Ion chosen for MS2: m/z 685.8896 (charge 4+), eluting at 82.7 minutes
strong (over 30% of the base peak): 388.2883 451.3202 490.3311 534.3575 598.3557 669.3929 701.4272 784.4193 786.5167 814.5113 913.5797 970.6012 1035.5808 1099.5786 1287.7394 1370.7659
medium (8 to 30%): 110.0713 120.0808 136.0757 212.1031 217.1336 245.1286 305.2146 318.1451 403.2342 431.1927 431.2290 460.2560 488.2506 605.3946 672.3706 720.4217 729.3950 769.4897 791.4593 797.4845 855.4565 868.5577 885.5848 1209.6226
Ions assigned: {"y1": 451.3202, "y2": 598.3557, "y3": 669.3929, "y4": 784.4193, "y5": 855.4565, "y7": 1099.5786, "b2": 490.3311, "b4": 701.4272, "b5": 814.5113, "b6": 913.5797, "b7": 970.6012, "b10": 1287.7394, "y2-CH4SO": 534.3575, "y3-CH4SO": 605.3946, "y4-CH4SO": 720.4217, "y5-CH4SO": 791.4593, "y7-CH4SO": 1035.5808, "y8-H2O": 1209.6226, "b5-NH3": 797.4845, "a5": 786.5167, "a6": 885.5848, "parent^2+": 1370.7659, "int PN": 212.1031, "int PF-CO": 217.1336, "int PF": 245.1286, "int GPY": 318.1451, "int PFAD": 431.1927, "int PYGI": 431.2290, "int PYGILQ": 672.3706, "Imm-F": 120.0808, "Imm-Y": 136.0757, "cleaved tag": 305.2146}
Ranked matches:
1. K[+304.2071]GPNIVGPYGILQPFADAM[+15.9949]K[+304.2071] | near certain, 99%
Mods: a TMTpro tag on K1, oxidation on M19 and a TMTpro tag on K20
Formula: C114[13C]14H204N26[15N]4O33S
Error: +0.5 ppm
Cleavages seen: 12 of 19

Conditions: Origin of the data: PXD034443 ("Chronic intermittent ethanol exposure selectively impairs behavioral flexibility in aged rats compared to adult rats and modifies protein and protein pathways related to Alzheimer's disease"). Sample species: Rattus norvegicus. Experimental condition: material: hippocampus; time: young adult (8 weeks old at start); tmt mix: ethanol gavage and water gavage rats; fraction: 15. The enzyme used for digestion was trypsin. The instrument used was Q Exactive HF.